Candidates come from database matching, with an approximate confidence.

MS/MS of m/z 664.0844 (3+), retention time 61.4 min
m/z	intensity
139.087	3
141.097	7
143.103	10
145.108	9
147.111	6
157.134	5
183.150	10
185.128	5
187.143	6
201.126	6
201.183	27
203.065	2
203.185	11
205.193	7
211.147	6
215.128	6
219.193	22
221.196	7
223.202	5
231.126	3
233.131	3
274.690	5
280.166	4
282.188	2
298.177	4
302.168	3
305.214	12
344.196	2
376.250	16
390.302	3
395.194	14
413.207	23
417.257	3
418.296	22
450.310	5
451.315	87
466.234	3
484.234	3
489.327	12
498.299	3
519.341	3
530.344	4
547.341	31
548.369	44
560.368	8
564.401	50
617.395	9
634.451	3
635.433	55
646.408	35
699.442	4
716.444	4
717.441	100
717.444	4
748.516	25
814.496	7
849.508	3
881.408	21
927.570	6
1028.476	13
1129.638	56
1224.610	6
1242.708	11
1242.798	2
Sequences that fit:
* (+304.21)-LEVAPISDIIAIK(+304.21)	99%
Mods: an iTRAQ 8-plex tag on the N-terminus and an iTRAQ 8-plex tag on K13 | Mass error: -1.1 ppm | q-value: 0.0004 | Taxon: Homo sapiens
What each peak is: 157.134 int(IA-CO), 185.128 int(IA), 203.065 int(SD), 280.166 int(PIS-H2O), 298.177 int(PIS), 305.214 cleaved tag, 390.302 a1, 418.296 b1, 451.315 y1, 519.341 a2, 547.341 b2, 564.401 y2, 635.433 y3, 646.408 b3, 699.442 b4-H2O, 717.444 b4, 748.516 y4, 814.496 b5, 927.570 b6, 1129.638 b8, 1242.708 b9

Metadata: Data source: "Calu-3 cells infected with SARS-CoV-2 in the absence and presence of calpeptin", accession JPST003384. Source species: Homo sapiens. Recorded for this sample: strain: Calu-3; material: cells. The protease here was trypsin. What were the spectra measured on? TripleTOF 5600.